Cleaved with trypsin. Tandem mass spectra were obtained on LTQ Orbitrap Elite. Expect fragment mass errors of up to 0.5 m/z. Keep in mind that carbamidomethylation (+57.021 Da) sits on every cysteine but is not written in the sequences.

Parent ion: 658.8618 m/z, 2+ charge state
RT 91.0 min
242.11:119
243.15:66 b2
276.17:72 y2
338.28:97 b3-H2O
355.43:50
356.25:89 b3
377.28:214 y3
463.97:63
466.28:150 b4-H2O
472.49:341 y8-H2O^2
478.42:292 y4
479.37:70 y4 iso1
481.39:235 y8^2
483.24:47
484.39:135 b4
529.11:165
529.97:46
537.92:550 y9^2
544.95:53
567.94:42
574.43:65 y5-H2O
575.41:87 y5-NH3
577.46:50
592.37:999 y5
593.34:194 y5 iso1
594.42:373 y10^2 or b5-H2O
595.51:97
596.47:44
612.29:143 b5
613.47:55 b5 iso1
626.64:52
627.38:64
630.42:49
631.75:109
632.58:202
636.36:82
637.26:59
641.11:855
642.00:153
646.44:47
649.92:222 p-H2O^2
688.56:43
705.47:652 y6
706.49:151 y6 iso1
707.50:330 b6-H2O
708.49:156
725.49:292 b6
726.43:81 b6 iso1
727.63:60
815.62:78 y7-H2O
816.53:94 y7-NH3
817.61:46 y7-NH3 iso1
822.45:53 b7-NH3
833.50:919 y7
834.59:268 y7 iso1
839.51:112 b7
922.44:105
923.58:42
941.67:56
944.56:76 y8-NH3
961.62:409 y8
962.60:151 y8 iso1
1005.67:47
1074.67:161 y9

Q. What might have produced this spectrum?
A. ELLQQINTTTR (99%)

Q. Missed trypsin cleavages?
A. There are none.

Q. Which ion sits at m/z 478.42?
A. m/z 478.42 is labelled y4, which refers to the last 4 residues (TTTR), charge 1+.

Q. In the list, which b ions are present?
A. b2, b3, b4, b5, b6 and b7.